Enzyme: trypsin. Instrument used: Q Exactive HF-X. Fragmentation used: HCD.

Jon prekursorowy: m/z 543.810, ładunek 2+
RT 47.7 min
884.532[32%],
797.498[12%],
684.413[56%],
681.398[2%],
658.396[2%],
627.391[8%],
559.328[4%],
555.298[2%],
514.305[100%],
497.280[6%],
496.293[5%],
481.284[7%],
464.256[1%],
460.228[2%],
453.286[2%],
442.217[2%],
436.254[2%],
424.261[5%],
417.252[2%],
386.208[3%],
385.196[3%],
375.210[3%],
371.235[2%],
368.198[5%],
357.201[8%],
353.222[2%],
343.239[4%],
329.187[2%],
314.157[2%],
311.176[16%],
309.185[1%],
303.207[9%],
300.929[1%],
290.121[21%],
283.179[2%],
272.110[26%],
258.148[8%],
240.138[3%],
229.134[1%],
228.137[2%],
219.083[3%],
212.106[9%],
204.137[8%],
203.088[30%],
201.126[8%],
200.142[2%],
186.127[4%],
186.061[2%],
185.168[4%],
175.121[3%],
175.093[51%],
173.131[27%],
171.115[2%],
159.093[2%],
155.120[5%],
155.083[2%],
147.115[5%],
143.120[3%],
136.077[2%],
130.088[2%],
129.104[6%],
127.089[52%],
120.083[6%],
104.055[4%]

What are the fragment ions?
y1 +K	147.115
y2 +G	204.137
y3 +V	303.207
y4 +N	417.252
y5 +P	514.305
y6 +I	627.391
y7 +G	684.413
y8 +I	797.498
y9 +S	884.532
b2 +AM	203.088
b3 +S	290.121
b5 +IG	460.228
y1-18	129.104
y1-17	130.088
y2-18	186.127
y5-17	497.280
b3-18	272.110
b4-18	385.196
b5-18	442.217
b6-18	555.298
a2	175.093
int IG-28	143.120
int IG	171.115
int SI-28	173.131
int SI	201.126
int PN	212.106
int MS	219.083
int SIG-18	240.138
int SIG	258.148
int PNV	311.176
int PNVG	368.198
int SIGI	371.235
int IPNV	424.261
M immonium	104.055

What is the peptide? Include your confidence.
AMSIGIPNVGK [0.99]

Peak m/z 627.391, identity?
Peak m/z 627.391 -> y6: the last 6 residues (IPNVGK), charge 1+.